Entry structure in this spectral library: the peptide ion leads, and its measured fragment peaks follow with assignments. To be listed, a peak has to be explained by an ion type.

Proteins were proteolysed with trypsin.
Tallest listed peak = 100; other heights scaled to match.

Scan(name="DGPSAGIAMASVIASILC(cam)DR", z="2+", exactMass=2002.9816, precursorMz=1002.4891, productMz=[300.185, 329.180, 339.138, 433.166, 450.188, 467.197, 546.234, 580.285, 651.287, 676.345, 763.378, 834.397, 947.479, 1046.555, 1133.566, 1204.616, 1335.690, 1406.721], intensity=[32.0, 33.9, 44.8, 44.1, 39.0, 39.0, 32.1, 49.4, 32.0, 42.2, 46.1, 98.7, 66.1, 37.1, 59.4, 64.1, 77.4, 100.0], ion=["int SVI", "int SAGI", "b4-H2O", "y3-NH3", "y3", "b6-H2O", "y4-NH3", "b7-H2O", "b8-H2O", "y5", "y6", "y7", "y8", "y9", "y10", "y11", "y12", "y13"])
Estimated confidence: 99%

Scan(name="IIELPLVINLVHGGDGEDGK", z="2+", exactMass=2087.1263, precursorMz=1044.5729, productMz=[86.093, 199.175, 204.128, 227.167, 302.125, 310.210, 356.212, 469.289, 505.227, 537.350, 566.360, 650.421, 677.270, 734.304, 778.512, 853.362, 866.974, 871.347, 931.481, 970.439, 1197.560, 1198.581, 1293.633, 1310.658, 1311.644, 1409.697, 1619.854], intensity=[14.2, 75.9, 14.0, 54.9, 11.7, 26.6, 100.0, 14.0, 16.3, 7.0, 18.7, 9.3, 9.3, 38.2, 10.2, 14.1, 11.7, 30.4, 7.0, 28.1, 23.4, 17.6, 9.3, 26.1, 23.4, 9.3, 21.7], ion=["a1", "a2", "y2", "b2", "y3-NH3", "int PLV", "b3", "b4", "y5", "int PLVIN", "b5", "int PLVINL", "y7", "y8", "b7", "y9-H2O", "y17++", "y9", "y18++", "y10", "y12", "y12 isotope", "y13-NH3", "y13", "y13 isotope", "y14", "y16"])
Estimated confidence: 99%

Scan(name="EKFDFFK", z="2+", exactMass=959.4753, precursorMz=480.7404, productMz=[120.076, 129.102, 230.143, 258.139, 294.173, 410.171, 441.243, 556.289, 686.311, 703.345], intensity=[5.3, 6.3, 58.7, 10.0, 13.7, 9.8, 14.8, 6.3, 2.1, 100.0], ion=["immonium F", "y1-H2O", "a2", "b2", "y2", "int FDF", "y3", "y4", "y5-NH3", "y5"])
Estimated confidence: 98%